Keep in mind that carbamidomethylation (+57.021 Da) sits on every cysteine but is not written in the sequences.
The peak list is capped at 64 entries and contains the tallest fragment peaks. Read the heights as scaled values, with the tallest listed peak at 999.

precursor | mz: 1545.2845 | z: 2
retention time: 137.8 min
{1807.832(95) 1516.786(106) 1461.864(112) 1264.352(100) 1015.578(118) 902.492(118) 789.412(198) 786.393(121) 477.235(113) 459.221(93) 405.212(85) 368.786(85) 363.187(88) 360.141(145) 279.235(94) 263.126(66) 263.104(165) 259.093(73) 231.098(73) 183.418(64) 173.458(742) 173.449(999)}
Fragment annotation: 263.10 is b2, 360.14 is internal TEE, 363.19 is y3, 459.22 is b4-H2O, 477.24 is b4, 789.41 is y7, 902.49 is y8, 1015.58 is y9, 1516.79 is y14
Possible sequences: {"DFITEEVPTIEDAIEGAMLIIAQNISEK": "90%"}
Modified residues: none | Theoretical neutral mass: 3088.5526 Da | Precursor error: +0.6 ppm | Bond coverage: 7 of 27 | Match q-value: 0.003 | From protein: Tex-like protein N-terminal domain protein (HMPREF0397_1448, D5RE13) | Location: 143-170 | Taxon: Fusobacterium nucleatum | Neutral mass: 3088.554 Da | Stretches of unproven order: D1-F2, I3-T4, E5-I14, E15-L19, A22-I25, S26-K28

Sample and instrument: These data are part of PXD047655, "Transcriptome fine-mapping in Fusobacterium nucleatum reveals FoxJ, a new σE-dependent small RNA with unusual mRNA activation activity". The origin of the sample is Fusobacterium nucleatum subsp. nucleatum ATCC 23726. Sample details: strain: ATCC 23726; material: cells; genome: NZ_CP028109.1. Digestion was done with trypsin. The instrument in this experiment was Orbitrap Fusion; ions were fragmented by HCD.